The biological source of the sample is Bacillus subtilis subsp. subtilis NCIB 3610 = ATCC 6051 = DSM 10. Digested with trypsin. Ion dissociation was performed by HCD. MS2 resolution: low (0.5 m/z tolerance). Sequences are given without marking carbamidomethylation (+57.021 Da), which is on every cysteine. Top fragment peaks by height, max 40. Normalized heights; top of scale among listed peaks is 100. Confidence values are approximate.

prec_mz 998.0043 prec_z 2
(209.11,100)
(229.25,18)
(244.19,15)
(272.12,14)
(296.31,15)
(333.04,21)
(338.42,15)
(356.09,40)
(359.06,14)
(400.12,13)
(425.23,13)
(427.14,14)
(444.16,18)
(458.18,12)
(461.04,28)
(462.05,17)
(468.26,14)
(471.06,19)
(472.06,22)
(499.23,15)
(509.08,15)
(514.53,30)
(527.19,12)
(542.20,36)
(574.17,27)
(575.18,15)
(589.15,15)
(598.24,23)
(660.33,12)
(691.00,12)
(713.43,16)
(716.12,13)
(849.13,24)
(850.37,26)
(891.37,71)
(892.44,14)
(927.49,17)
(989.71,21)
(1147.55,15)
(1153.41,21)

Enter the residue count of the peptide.
Residues: 17.

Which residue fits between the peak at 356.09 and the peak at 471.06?
The distance between the peaks is 114.97, which fits the residue mass of aspartate (D), 115.03.

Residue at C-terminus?
K = lysine.

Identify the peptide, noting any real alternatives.
AHFDAYTNLIFQIQGEK (99%)

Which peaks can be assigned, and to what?
y(3) = 333.04, y(4) = 461.04, y(5) = 574.17, y(7) = 849.13, b(2) = 209.11, b(3) = 356.09, b(4) = 471.06, b(5) = 542.20, y(4)-NH3 = 444.16, parent-NH3++ = 989.71